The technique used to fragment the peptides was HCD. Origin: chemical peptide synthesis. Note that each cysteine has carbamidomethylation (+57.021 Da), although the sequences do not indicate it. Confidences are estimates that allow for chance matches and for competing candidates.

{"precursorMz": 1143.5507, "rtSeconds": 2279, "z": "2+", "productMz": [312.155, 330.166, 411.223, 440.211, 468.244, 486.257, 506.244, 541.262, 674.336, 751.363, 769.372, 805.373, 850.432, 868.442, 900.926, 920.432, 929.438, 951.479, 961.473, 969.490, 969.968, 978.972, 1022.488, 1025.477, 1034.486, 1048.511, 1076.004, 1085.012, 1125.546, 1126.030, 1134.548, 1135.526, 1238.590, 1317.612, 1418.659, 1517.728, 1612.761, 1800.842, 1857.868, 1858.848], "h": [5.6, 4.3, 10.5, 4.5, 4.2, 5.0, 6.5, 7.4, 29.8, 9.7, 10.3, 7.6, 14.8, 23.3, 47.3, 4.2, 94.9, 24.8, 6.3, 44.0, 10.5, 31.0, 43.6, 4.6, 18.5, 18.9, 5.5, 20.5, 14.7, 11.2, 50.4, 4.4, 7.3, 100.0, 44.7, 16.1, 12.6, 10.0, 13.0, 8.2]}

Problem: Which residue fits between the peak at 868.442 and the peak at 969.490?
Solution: Peak-to-peak difference 101.048; matches threonine (T), residue mass 101.048.

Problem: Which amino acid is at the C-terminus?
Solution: Valine, symbol V.

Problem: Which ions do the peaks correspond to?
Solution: b3-H2O (312.16), b3 (330.17), b4-H2O (411.22), b5-H2O (468.24), b5 (486.26), y5 (506.24), y7 (674.34), b8-H2O (751.36), b8 (769.37), y8 (805.37), b9-H2O (850.43), b9 (868.44), y18++ (900.93), y19-H2O++ (920.43), y19++ (929.44), b10-H2O (951.48), y9 (961.47), b10 (969.49), b20++ (969.97), y20++ (978.97), y21++ (1022.49), b21-H2O++ (1025.48), b21++ (1034.49), y10 (1048.51), b22-H2O++ (1076.00), b22++ (1085.01), p-H2O++ (1134.55), b13 (1238.59), y13 (1317.61), y14 (1418.66), y15 (1517.73), b16 (1612.76), y18 (1800.84), y19 (1857.87)

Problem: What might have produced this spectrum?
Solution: ELSVGPGEVTPGDSRMPAGTETV
Confidence: 0.99

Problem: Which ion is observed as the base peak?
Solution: At m/z 1317.612 the ion is y13, which denotes the last 13 residues (PGDSRMPAGTETV), charge 1+.

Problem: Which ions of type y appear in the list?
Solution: y5, y7, y8, y9, y10, y13, y14, y15, y18, y19, y20 and y21.